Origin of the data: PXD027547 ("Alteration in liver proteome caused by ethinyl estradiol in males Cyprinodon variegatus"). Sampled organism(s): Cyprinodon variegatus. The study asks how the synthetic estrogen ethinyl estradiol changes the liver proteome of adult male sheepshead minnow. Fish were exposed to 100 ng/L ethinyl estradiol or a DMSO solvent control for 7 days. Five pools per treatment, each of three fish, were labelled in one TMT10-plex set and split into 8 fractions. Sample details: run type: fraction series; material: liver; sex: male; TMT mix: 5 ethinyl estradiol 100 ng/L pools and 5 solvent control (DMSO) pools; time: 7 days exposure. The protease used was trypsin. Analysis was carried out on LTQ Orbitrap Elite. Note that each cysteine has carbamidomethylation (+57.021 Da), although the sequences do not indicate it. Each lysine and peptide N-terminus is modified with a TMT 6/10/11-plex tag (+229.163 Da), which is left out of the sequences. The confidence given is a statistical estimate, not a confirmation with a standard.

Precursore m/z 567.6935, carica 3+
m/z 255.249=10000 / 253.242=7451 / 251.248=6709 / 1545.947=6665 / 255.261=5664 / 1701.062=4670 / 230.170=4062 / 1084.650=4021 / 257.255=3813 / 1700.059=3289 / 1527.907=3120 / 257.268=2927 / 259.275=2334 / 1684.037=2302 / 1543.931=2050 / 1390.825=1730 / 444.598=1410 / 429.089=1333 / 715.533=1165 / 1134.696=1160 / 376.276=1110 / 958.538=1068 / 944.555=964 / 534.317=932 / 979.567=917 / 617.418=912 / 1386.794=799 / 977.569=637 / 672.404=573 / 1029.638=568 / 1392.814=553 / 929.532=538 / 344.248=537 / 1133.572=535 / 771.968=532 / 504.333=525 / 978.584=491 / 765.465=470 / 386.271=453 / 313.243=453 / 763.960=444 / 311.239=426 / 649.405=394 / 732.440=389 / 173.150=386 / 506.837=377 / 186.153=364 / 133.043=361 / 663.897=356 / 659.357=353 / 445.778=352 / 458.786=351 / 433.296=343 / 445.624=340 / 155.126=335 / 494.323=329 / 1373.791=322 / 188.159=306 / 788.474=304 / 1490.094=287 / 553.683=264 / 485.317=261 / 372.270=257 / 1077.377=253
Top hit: RKPEDLQK, 90%
Elemental formula: C67[13C]12H136N17[15N]3O20
Calculated mass: 1700.0553 Da
Error: +2.0 ppm
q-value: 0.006
Order not fixed by the main ion series: P3-E4
Explained peaks:
m/z 255.249=10000 ? / 253.242=7451 ? / 251.248=6709 ? / 1545.947=6665 ? / 255.261=5664 ? / 1701.062=4670 prec / 230.170=4062 intact tag / 1084.650=4021 b5 / 257.255=3813 ? / 1700.059=3289 ? / 1527.907=3120 ? / 257.268=2927 ? / 259.275=2334 ? / 1684.037=2302 ? / 1543.931=2050 ? / 1390.825=1730 ? / 444.598=1410 ? / 429.089=1333 ? / 715.533=1165 a2 / 1134.696=1160 ? / 376.276=1110 y1 / 958.538=1068 y6 / 944.555=964 ? / 534.317=932 b5-NH3++ / 979.567=917 ? / 617.418=912 y3 / 1386.794=799 ? / 977.569=637 ? / 672.404=573 ? / 1029.638=568 ? / 1392.814=553 ? / 929.532=538 ? / 344.248=537 ? / 1133.572=535 ? / 771.968=532 ? / 504.333=525 y2 / 978.584=491 ? / 765.465=470 ? / 386.271=453 b1 / 313.243=453 ? / 763.960=444 ? / 311.239=426 ? / 649.405=394 ? / 732.440=389 y4 / 173.150=386 ? / 506.837=377 ? / 186.153=364 ? / 133.043=361 ? / 663.897=356 ? / 659.357=353 ? / 445.778=352 ? / 458.786=351 ? / 433.296=343 ? / 445.624=340 ? / 155.126=335 ? / 494.323=329 ? / 1373.791=322 ? / 188.159=306 ? / 788.474=304 ? / 1490.094=287 ? / 553.683=264 ? / 485.317=261 b4++ / 372.270=257 b2++ / 1077.377=253 ?